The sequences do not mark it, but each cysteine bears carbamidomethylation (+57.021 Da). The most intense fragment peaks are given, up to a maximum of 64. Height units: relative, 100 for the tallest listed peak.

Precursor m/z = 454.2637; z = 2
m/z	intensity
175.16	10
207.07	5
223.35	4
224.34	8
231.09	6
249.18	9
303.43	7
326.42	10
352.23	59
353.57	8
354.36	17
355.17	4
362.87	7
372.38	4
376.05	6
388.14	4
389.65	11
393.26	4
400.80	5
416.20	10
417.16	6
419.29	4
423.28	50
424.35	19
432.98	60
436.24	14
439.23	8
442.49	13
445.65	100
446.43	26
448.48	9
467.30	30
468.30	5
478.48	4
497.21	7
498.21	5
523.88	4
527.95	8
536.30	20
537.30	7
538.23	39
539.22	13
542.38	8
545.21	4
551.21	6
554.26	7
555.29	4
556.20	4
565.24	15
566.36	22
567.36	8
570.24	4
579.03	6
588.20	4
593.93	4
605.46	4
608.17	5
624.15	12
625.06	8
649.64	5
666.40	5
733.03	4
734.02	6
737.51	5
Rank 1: EEILAQAK[+6.0201] (almost certain, 99%)
Elemental formula: C33[13C]6H68N10O14
Error: +1.2 ppm
Explained intensity: 50%
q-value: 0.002
Protein: Myosin-9 (Myh9, Q8VDD5)
Protein positions: 1662-1669
Matched peaks:
y2: 224.34
a2: 231.09
y3: 352.23
b3-H2O: 354.36
b3-H2O 13C: 355.17
y7(2+): 389.65
y4: 423.28
y4 13C: 424.35
precursor-H2O(2+): 445.65
b4-H2O: 467.30
b4-H2O 13C: 468.30
y5: 536.30
y5 13C: 537.30
b5-H2O: 538.23
b5-H2O 13C: 539.22
b5: 556.20
b6-H2O: 666.40
b7-H2O: 737.51

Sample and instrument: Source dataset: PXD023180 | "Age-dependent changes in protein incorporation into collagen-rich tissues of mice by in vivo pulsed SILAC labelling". Species of origin: Mus musculus. Recorded for this sample: treatment: pulsed SILAC heavy lysine diet. The peptides come from proteins digested with trypsin. Fragmentation was carried out by CID. Low-resolution MS/MS; allow 0.5 m/z on fragment masses.